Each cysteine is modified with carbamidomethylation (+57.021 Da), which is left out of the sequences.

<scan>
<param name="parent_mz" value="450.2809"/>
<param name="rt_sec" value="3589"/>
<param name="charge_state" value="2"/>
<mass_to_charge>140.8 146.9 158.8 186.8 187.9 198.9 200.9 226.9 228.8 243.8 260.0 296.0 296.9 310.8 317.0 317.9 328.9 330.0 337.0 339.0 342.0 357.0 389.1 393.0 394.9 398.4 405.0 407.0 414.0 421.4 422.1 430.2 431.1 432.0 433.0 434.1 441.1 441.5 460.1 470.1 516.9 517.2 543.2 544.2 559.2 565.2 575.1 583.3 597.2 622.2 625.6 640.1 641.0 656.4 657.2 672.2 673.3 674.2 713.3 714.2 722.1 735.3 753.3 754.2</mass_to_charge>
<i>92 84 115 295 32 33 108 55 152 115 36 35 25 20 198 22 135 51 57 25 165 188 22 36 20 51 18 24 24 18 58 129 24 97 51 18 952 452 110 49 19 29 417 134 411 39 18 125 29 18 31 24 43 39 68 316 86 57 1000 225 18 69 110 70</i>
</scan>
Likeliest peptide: GEGLLLGIK (confidence 99%)
Modifications: none
Formula: C41H74N10O12
Calculated mass: 898.5488 Da
Bond coverage: 7 of 8
Measured neutral mass: 898.547 Da
Stretches of unproven order: G1-E2
Matched peaks: {"y7": 713.3, "prec-H2O 2+": 441.1, "y5": 543.2, "b2": 186.8, "y7 iso1": 714.2, "y3": 317.0, "b4": 357.0, "y5 iso1": 544.2, "y4": 430.2, "b6": 583.3, "b3": 243.8, "a2": 158.8, "b8": 753.3, "y1": 146.9, "b8-H2O": 735.3, "b5": 470.1, "y6": 656.4, "b6-H2O": 565.2, "y2": 260.0, "b4-H2O": 339.0, "b7": 640.1, "y4 iso1": 431.1, "b7-H2O": 622.2}

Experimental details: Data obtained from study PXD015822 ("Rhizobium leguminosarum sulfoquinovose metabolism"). Species of origin: Rhizobium cf. leguminosarum. Sample details: material: whole cell lysate; treatment: sulfoquinovose. Protease: trypsin. The peptide ions were fragmented by CID; the mass spectrometer was LTQ Orbitrap Elite. Fragments were measured at unit resolution, so match them within 0.5 m/z.